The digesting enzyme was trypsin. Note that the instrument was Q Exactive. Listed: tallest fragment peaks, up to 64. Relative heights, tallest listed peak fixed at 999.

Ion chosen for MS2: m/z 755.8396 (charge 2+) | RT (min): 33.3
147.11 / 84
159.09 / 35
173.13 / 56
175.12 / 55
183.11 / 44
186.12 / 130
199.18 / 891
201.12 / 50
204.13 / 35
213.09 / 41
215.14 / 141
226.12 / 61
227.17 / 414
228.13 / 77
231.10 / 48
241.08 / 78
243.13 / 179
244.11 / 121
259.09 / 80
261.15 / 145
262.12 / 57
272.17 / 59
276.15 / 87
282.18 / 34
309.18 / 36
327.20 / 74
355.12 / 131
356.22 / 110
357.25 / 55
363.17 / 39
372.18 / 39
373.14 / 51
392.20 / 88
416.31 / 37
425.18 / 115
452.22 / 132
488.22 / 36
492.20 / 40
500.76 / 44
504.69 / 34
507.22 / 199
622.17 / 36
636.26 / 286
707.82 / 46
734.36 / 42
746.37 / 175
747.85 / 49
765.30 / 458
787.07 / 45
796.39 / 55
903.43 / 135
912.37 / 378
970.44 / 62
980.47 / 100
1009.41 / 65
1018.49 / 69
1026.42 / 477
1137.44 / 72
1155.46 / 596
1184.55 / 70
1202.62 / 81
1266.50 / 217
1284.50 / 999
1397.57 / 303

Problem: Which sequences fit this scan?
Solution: ILEENFEEDMNK
Probability: 99%

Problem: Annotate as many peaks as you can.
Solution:
147.11  y1
199.18  a2
215.14  internal LE-CO
227.17  b2
231.10  internal EE-CO
241.08  internal EE-H2O
243.13  internal LE
259.09  internal EE
261.15  y2
262.12  internal NF
356.22  b3
372.18  internal LEE
392.20  y3
507.22  y4
636.26  y5
746.37  b6
765.30  y6
912.37  y7
1026.42  y8
1137.44  y9-H2O
1155.46  y9
1266.50  y10-H2O
1284.50  y10
1397.57  y11

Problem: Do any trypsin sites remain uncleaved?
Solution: Missed sites: 0.